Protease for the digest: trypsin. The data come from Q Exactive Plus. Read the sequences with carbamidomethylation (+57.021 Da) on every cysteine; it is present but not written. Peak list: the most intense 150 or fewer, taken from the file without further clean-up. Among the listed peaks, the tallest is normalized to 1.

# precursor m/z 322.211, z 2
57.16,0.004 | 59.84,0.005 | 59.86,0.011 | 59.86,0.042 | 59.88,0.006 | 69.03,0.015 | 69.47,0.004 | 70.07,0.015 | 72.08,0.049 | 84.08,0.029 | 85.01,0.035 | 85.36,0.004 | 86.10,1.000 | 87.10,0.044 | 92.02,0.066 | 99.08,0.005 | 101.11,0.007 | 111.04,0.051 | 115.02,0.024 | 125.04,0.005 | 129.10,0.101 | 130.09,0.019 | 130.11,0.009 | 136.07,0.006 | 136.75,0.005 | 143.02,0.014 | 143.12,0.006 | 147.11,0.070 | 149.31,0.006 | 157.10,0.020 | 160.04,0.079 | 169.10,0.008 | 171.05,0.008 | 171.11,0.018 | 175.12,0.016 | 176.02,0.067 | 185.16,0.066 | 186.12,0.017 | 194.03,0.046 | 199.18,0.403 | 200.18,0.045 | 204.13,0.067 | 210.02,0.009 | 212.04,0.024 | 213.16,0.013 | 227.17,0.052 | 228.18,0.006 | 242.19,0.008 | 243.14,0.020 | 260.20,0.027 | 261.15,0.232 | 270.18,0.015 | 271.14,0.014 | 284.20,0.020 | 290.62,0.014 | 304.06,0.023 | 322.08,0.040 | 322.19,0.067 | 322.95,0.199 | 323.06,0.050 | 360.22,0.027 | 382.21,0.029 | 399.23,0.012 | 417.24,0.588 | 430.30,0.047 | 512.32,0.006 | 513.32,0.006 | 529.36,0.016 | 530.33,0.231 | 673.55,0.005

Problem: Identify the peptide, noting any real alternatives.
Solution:
  LLGVGGK: 99%

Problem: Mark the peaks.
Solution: [(86.10, "imm. L/I"), (417.24, "y5"), (199.18, "a2"), (261.15, "y3"), (530.33, "y6"), (129.10, "y1-H2O"), (147.11, "y1"), (204.13, "y2"), (227.17, "b2"), (72.08, "imm. V"), (200.18, "a2 13C"), (87.10, "imm. L/I 13C"), (84.08, "imm. K-NH3"), (360.22, "y4"), (157.10, "internal-GV"), (284.20, "b3"), (243.14, "y3-H2O"), (130.09, "y1-NH3"), (171.11, "internal-LG"), (186.12, "y2-H2O"), (270.18, "internal-LGV"), (271.14, "internal-GVGG"), (130.11, "y1-H2O 13C"), (101.11, "imm. K"), (228.18, "b2 13C"), (143.12, "internal-LG-CO")]